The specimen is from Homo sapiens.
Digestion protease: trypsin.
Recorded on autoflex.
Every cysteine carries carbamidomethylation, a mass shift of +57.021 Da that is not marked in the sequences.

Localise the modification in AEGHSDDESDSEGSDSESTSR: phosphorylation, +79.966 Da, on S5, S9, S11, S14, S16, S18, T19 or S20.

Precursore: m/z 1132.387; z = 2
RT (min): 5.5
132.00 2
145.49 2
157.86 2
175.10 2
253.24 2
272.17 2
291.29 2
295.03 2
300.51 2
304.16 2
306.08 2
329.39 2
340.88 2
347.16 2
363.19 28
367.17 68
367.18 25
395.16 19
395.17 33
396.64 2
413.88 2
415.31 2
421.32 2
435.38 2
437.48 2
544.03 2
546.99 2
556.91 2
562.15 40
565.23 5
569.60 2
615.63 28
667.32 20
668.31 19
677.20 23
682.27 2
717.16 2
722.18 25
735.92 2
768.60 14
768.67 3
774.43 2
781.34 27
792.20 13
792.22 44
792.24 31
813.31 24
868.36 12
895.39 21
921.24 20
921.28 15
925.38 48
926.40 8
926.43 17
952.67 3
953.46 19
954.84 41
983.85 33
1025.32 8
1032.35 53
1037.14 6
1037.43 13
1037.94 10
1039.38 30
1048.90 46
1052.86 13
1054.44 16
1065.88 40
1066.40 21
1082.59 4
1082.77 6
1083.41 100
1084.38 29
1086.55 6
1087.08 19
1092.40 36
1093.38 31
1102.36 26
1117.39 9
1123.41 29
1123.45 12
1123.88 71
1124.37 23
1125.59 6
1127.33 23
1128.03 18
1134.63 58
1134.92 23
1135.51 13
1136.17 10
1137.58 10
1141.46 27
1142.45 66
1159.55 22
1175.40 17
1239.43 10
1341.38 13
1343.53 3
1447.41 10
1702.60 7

b6 at 677.20, b7 at 792.22 and b8 at 921.28 will fit S5 but will not fit S9. The ions b6 at 677.20, b7 at 792.22 and y11 at 1141.46 fit S5 and not S11. The signal assigned to b7 at 792.22, y9 at 925.38 and y11 at 1141.46 is compatible with S5 and not with S14. The site turns out to be S5: AEGHS[Phospho]DDESDSEGSDSESTSR.

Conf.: 99%
Interpreted peaks:
363.19: y3 +TSR
781.34: y7
868.36: y8 +S
925.38: y9 +G
1054.44: y10 +E
1141.46: y11 +S
1343.53: y13 +SD
1702.60: y16 +DDE
1032.35: y19++ +GHS[Phospho]
395.17: b4
677.20: b6 +S[Phospho]D
792.22: b7 +D
921.28: b8 +E
1123.45: y11-H2O
954.84: y18-H3PO4++
1083.41: precursor-H3PO4++
1123.88: precursor-NH3++